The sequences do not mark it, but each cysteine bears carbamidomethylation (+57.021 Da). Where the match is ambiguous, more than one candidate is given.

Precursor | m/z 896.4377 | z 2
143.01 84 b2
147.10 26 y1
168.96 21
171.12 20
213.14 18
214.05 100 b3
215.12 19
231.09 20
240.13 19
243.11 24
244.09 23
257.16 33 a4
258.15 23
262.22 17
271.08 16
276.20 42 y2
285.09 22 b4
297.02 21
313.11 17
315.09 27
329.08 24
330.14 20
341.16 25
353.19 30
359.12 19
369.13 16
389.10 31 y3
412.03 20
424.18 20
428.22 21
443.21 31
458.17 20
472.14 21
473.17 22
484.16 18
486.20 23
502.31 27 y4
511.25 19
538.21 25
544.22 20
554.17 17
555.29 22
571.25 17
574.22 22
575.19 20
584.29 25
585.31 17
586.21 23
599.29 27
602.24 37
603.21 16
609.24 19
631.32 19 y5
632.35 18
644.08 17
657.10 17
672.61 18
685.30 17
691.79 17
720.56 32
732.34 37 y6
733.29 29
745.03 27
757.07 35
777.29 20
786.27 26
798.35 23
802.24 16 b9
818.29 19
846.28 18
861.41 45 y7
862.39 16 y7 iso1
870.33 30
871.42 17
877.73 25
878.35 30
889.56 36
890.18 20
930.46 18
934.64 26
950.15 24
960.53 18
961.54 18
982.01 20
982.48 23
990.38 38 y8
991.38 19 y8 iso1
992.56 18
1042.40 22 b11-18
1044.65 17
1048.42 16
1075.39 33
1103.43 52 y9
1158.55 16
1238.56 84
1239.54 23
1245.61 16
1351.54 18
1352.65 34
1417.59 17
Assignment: AAAAGDMTIEETELLEK [99%]
Molecular formula: C75H126N18O30S; Intensity explained: 25%; Bond coverage: 12 of 16; Protein: Dynamin N-terminal domain-containing protein (Tery_4018, Q10XI8); Protein's organism: Trichodesmium erythraeum; Stretches of unproven order: G5-T8

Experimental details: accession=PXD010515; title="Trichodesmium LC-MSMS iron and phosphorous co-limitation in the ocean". The sample was taken from Trichodesmium erythraeum IMS101. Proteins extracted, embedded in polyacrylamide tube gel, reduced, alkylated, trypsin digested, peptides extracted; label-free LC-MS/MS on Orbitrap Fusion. The sample: strain: IMS101. Cleaved with trypsin. The measurements were made on Orbitrap Fusion. Low-resolution MS/MS; allow 0.5 m/z on fragment masses.